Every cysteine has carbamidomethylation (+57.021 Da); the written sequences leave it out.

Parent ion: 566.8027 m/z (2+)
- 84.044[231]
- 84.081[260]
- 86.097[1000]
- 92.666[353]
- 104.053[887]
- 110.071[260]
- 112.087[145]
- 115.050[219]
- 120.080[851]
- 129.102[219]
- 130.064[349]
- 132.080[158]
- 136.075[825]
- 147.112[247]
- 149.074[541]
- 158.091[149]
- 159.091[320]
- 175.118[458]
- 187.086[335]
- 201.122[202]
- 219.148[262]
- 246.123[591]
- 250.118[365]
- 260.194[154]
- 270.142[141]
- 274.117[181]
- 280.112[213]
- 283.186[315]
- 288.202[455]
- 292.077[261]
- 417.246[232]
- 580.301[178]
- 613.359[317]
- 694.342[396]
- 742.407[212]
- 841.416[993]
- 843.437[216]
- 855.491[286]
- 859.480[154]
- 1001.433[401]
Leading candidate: NYLEPVELR (very high)
Elemental formula: C51H81N13O16
Calculated monoisotopic mass: 1131.5924 Da
Error: -1.4 ppm
Matched intensity: 33%
Bond coverage: 6 of 8
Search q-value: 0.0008
Protein match: Neutrophil cytosol factor 2 (NCF2, P19878)
Observed mass: 1131.591 Da
Specificity: one end was not made by the enzyme
Ion assignments: 86.097 [imm L/I] | 136.075 [imm Y] | 175.118 [y1] | 288.202 [y2] | 250.118 [a2] | 613.359 [y5] | 855.491 [y7] | 417.246 [y3] | 84.044 [imm E-H2O] | 742.407 [y6] | 158.091 [y1-NH3] | 112.087 [imm R-NH3]

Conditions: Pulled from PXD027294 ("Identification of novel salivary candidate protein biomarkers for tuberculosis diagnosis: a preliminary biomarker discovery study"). Taxon: Homo sapiens. The sample: material: saliva. The peptides result from digestion with trypsin. Mass spectrometer: Q Exactive. Fragmentation method: HCD.